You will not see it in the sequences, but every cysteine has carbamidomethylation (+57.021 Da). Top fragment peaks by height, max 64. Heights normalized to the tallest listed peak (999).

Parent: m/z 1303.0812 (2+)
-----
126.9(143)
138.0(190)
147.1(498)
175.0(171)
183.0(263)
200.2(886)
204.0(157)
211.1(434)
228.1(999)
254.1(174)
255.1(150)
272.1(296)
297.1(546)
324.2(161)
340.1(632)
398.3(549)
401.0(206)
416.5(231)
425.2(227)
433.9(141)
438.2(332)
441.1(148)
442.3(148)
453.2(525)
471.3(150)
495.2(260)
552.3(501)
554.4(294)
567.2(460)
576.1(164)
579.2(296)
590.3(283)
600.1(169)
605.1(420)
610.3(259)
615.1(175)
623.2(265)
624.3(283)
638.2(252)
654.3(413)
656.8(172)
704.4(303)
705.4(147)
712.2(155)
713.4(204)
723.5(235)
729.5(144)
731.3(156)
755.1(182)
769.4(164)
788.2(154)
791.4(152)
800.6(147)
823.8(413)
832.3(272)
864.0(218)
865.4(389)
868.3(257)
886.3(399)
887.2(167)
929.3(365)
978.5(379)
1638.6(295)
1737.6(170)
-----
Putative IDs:
- NLSTPLELVCSEGYLCDSGSM[Oxidation]TR: 90%
Mods: oxidation on M21
Chemical formula: C106H173N29O41S3
Theoretical neutral mass: 2604.1506 Da
Source protein: E3 ubiquitin-protein ligase RNF213 (Rnf213, E9Q555)
Position in protein: 3838-3860
Precursor neutral mass: 2604.148 Da
Order not shown by the fragments: N1-L2, S3-L8, C10-L15, G19-T22
Fragment annotation:
175.0  y1
200.2  a2
211.1  b2-17
228.1  b2
297.1  b3-18
495.2  b5-18
567.2  y5
654.3  y6
769.4  y7
929.3  y8
1638.6  y14
1737.6  y15

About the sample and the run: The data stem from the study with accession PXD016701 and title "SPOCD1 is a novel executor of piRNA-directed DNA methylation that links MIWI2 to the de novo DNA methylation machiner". The origin of the sample is Mus musculus. Experimental condition: material: foetal testis; time: embryonic day 16.5; genotype: Spocd1 HA-tagged (Spocd1HA/+); treatment: benzonase; extract: anti-HA immunoprecipitation. The protease used was trypsin. The instrument was Orbitrap Fusion Lumos, and the fragmentation method was HCD. Fragments were measured at unit resolution, so match them within 0.5 m/z.